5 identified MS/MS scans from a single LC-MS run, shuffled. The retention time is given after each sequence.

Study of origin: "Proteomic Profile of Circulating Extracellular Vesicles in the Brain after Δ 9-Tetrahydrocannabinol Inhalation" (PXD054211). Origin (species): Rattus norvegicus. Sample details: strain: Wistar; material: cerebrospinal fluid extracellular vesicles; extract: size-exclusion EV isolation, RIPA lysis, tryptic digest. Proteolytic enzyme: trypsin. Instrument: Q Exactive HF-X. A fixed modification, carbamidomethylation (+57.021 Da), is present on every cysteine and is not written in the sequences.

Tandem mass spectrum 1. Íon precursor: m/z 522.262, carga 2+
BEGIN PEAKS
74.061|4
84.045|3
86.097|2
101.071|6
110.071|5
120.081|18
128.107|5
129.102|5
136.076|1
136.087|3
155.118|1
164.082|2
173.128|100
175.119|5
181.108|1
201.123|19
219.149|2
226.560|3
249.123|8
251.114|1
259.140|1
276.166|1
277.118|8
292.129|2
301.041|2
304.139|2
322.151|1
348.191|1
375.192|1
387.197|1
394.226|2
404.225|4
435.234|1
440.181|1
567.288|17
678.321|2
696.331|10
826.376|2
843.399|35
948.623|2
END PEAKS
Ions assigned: {"175.119": "y1", "276.166": "y2", "404.225": "y3", "567.288": "y4", "696.331": "y5", "843.399": "y6", "201.123": "b2", "348.191": "b3", "259.140": "y2-NH3", "387.197": "y3-NH3", "678.321": "y5-H2O", "826.376": "y6-NH3", "74.061": "a1", "173.128": "a2", "249.123": "int. FE-CO", "277.118": "int. FE", "292.129": "int. YQ", "440.181": "int. FEY", "84.045": "immonium E-H2O", "101.071": "immonium Q", "120.081": "immonium F", "136.076": "immonium Y"}
Potential peptides:
* TVFEYQTR, 99%
Elution time: 55.2 minutes

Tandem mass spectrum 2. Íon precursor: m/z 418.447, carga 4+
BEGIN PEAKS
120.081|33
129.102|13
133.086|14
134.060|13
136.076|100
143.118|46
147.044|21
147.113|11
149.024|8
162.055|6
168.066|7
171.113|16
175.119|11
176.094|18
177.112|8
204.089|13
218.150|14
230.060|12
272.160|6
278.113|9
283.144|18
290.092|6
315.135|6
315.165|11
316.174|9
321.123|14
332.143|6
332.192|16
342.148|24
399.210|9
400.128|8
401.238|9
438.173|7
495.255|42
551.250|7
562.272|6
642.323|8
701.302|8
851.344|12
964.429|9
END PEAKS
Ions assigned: {"175.119": "y1", "399.210": "y3", "562.272": "y4", "851.344": "y6", "964.429": "y7", "551.250": "y8++", "701.302": "y11++", "171.113": "b2", "143.118": "a2", "438.173": "int. DGQH", "136.076": "immonium Y"}
Potential peptides:
* VAVDGQHICEYSHR, 99%
Elution time: 41.3 minutes

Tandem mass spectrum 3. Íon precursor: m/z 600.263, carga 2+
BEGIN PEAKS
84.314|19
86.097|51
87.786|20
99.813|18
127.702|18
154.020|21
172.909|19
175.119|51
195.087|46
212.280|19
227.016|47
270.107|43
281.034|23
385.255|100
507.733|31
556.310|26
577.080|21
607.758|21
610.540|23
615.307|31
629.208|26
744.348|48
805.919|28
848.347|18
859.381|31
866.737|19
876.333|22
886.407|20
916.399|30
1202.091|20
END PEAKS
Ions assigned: {"175.119": "y1", "385.255": "y3", "615.307": "y5", "744.348": "y6", "859.381": "y7", "916.399": "y8", "270.107": "int. PGD", "629.208": "int. PGDEDD", "86.097": "immonium L/I"}
Potential peptides:
* EGPGDEDDPLR, 99%
Elution time: 45.8 minutes

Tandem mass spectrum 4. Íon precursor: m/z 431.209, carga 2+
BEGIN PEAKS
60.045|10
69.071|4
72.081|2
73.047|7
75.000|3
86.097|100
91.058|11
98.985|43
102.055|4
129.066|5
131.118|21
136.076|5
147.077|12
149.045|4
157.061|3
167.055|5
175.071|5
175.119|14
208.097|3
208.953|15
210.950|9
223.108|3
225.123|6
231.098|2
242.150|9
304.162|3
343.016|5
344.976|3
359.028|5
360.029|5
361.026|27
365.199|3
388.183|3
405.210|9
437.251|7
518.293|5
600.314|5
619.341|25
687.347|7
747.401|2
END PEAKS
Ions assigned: {"175.119": "y1", "437.251": "y3", "600.314": "y4", "687.347": "y5", "175.071": "b2", "157.061": "b2-H2O", "60.045": "a1", "147.077": "a2", "72.081": "immonium V", "136.076": "immonium Y"}
Potential peptides:
* SSSYYVR, 95%
Elution time: 25.4 minutes

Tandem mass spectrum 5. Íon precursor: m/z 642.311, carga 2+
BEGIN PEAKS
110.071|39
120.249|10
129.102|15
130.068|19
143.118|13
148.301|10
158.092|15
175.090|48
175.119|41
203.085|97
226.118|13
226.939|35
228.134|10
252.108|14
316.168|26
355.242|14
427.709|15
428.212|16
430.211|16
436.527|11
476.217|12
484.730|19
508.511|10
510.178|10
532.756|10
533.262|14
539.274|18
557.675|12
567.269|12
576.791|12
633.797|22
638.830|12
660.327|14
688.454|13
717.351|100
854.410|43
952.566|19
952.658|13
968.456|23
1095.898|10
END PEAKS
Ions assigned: {"175.119": "y1", "660.327": "y5", "717.351": "y6", "854.410": "y7", "427.709": "y7++", "968.456": "y8", "484.730": "y8++", "576.791": "y10++", "203.085": "b2", "316.168": "b3", "430.211": "b4", "567.269": "b5", "158.092": "y1-NH3", "476.217": "y8-NH3++", "532.756": "y9-NH3++", "175.090": "a2", "539.274": "a5", "633.797": "precursor-NH3++", "228.134": "int. LN", "252.108": "int. NH", "110.071": "immonium H", "428.212": "y7++ isotope", "533.262": "y9-NH3++ isotope"}
Potential peptides:
* MALNHGEEQVR, 99%
Elution time: 27.9 minutes